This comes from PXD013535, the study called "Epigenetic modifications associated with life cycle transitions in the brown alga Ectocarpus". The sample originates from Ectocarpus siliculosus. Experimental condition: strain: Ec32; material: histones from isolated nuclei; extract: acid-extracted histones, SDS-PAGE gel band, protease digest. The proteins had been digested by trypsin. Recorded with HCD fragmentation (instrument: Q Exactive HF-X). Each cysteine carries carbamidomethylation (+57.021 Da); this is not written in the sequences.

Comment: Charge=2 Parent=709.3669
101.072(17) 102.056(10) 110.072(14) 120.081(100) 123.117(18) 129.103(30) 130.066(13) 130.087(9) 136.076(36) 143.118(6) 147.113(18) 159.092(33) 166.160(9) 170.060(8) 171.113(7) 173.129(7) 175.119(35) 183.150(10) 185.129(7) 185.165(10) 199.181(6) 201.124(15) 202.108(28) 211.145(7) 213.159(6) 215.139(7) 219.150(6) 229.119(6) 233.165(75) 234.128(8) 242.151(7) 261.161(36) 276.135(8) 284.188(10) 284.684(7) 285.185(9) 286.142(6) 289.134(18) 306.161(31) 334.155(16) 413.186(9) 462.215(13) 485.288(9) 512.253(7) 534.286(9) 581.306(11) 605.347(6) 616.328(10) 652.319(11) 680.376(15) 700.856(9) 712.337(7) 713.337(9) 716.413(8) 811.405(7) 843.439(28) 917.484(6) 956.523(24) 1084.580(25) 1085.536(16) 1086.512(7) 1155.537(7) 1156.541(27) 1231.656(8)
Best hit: WFQLYVYKDR
Est. probability: 99%
Precursor error: +0.2 ppm | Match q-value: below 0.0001 | From protein: Glycolate Oxidase (GOX, D8LDI6) | Taxon: Ectocarpus siliculosus | Order taken from the database: Y7-D9
Marked peaks:
101.072(17)[immonium Q] 102.056(10)[n/a] 110.072(14)[n/a] 120.081(100)[immonium F] 123.117(18)[n/a] 129.103(30)[n/a] 130.066(13)[n/a] 130.087(9)[n/a] 136.076(36)[immonium Y] 143.118(6)[n/a] 147.113(18)[n/a] 159.092(33)[immonium W] 166.160(9)[n/a] 170.060(8)[n/a] 171.113(7)[n/a] 173.129(7)[n/a] 175.119(35)[y1] 183.150(10)[n/a] 185.129(7)[n/a] 185.165(10)[n/a] 199.181(6)[n/a] 201.124(15)[n/a] 202.108(28)[n/a] 211.145(7)[n/a] 213.159(6)[n/a] 215.139(7)[n/a] 219.150(6)[n/a] 229.119(6)[n/a] 233.165(75)[n/a] 234.128(8)[n/a] 242.151(7)[int QL] 261.161(36)[n/a] 276.135(8)[int FQ] 284.188(10)[n/a] 284.684(7)[n/a] 285.185(9)[n/a] 286.142(6)[n/a] 289.134(18)[n/a] 306.161(31)[a2] 334.155(16)[b2] 413.186(9)[n/a] 462.215(13)[b3] 485.288(9)[n/a] 512.253(7)[n/a] 534.286(9)[y8-NH3(2+)] 581.306(11)[y4] 605.347(6)[n/a] 616.328(10)[y9(2+)] 652.319(11)[n/a] 680.376(15)[y5] 700.856(9)[precursor-NH3(2+)] 712.337(7)[n/a] 713.337(9)[n/a] 716.413(8)[n/a] 811.405(7)[n/a] 843.439(28)[y6] 917.484(6)[n/a] 956.523(24)[y7] 1084.580(25)[y8] 1085.536(16)[n/a] 1086.512(7)[n/a] 1155.537(7)[n/a] 1156.541(27)[n/a] 1231.656(8)[y9]